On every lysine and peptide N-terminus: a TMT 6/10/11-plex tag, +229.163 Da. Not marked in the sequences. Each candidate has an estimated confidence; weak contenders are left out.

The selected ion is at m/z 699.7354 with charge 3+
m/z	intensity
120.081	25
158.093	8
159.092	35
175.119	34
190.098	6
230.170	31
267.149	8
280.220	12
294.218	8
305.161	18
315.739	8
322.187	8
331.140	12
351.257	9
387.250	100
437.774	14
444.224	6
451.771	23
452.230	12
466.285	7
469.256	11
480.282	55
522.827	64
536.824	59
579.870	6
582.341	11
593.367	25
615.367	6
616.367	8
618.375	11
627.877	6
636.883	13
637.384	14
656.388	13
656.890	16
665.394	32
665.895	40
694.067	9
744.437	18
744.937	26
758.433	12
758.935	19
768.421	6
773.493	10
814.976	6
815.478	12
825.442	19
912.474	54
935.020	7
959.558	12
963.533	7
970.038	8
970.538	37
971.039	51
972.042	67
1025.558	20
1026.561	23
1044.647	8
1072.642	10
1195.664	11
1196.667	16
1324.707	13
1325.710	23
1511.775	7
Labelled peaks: 175.12 = y(1) +R; 322.19 = y(2) +F; 469.26 = y(3) +F; 582.34 = y(4) +L; 768.42 = y(5) +W; 825.44 = y(6) +G; 912.47 = y(7) +S; 1025.56 = y(8) +I; 1195.66 = y(10) +GL; 1324.71 = y(11) +E; 294.22 = b(1)^2 +K; 773.49 = b(3) +AD; 387.25 = b(3)^2; 451.77 = b(4)^2 +E; 959.56 = b(5) +G; 480.28 = b(5)^2; 1072.64 = b(6) +L; 536.82 = b(6)^2; 593.37 = b(7)^2 +I; 636.88 = b(8)^2 +S; 665.39 = b(9)^2 +G; 758.43 = b(10)^2 +W; 814.98 = b(11)^2 +L; 158.09 = y(1)-NH3; 305.16 = y(2)-NH3; 452.23 = y(3)-NH3; 627.88 = b(8)-H2O^2; 656.39 = b(9)-H2O^2; 1044.65 = a(6); 694.07 = p-NH3^3; 331.14 = int SGW; 444.22 = int ISGW; 120.08 = imm(F); 159.09 = imm(W); 230.17 = cleaved tag; 637.38 = b(8)^2+i; 656.89 = b(9)-H2O^2+i; 665.90 = b(9)^2+i; 758.94 = b(10)^2+i; 815.48 = b(11)^2+i; 1026.56 = y(8)+i; 1196.67 = y(10)+i
Hits:
- KADEGLISGWLFFR [99%]
Formula: C94[13C]8H155N21[15N]2O24 | Theoretical neutral mass: 2096.1824 Da | Error: +0.9 ppm | Bond coverage: 12 of 13 | Neutral mass: 2096.184 Da | Order not fixed by the main ion series: A2-D3

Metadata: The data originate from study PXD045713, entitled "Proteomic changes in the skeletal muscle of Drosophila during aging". Sampled organism(s): Drosophila melanogaster. The proteins had been digested by trypsin. MS/MS on Orbitrap Fusion, fragmentation by HCD.